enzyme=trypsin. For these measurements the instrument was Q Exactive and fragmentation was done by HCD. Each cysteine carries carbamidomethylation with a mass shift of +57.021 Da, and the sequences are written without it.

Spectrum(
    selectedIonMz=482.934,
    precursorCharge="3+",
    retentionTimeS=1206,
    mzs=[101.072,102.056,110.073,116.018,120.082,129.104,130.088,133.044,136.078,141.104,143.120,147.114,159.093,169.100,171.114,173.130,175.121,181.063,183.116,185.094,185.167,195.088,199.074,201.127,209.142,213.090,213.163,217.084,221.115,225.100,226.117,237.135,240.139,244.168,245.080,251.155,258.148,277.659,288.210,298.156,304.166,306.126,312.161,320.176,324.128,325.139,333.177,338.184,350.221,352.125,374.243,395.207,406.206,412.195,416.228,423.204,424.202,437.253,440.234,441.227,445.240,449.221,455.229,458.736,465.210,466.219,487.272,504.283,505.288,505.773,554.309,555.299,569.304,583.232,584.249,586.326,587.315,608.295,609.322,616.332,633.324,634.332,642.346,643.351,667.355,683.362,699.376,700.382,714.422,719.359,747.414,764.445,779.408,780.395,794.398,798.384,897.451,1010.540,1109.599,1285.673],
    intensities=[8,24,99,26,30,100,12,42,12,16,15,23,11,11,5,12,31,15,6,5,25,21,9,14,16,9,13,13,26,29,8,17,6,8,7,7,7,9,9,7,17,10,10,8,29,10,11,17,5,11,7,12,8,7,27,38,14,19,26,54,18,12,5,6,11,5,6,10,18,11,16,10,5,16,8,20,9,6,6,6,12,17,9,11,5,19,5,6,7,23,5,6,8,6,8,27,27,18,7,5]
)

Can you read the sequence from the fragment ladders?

A neutral mass of 1445.780 Da follows from the precursor at m/z 482.934 with charge 3+.

y fragments, read from the C-terminus, starting with one water and one proton (19.018):
y1 175.121: +156.103 = R
y2 304.166: +129.045 = E
y3 441.227: +137.061 = H
y4 554.309: +113.082 = L/I
y5 683.362: +129.053 = E
y6 798.384: +115.022 = D
y7 897.451: +99.067 = V
y8 1010.540: +113.089 = L/I
y9 1109.599: +99.059 = V
From: last y ion; to: whole peptide (MH+); difference: 337.19 = a gap, not read here

Reading the b ions from the N-terminus, with a proton (1.007) as the start:
b2 201.127: +200.120 = a gap that could be L/I + S, or T + V
b3 338.184: +137.057 = H
b4 437.253: +99.069 = V
b? 764.445: +327.192 = a gap, not read here

Result: {200.120}HVLVDELHER, incomplete where a mass is shown. Any L could be I.

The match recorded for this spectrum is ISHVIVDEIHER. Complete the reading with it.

200.120 = IS (calculated 200.116)
Calculated mass 1445.763 Da; observed 1445.780 Da.

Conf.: 99%
Peak identities: 175.121 y1, 304.166 y2, 441.227 y3, 221.115 y3++, 554.309 y4, 277.659 y4++, 683.362 y5, 798.384 y6, 897.451 y7, 449.221 y7++, 1010.540 y8, 505.773 y8++, 1109.599 y9, 555.299 y9++, 416.228 y10+++, 667.355 y11++, 445.240 y11+++, 201.127 b2, 338.184 b3, 437.253 b4, 764.445 b7, 424.202 y3-NH3, 333.177 y5-H2O++, 183.116 b2-H2O, 320.176 b3-H2O, 173.130 a2, 350.221 int(HVI), 102.056 imm(E), 110.073 imm(H)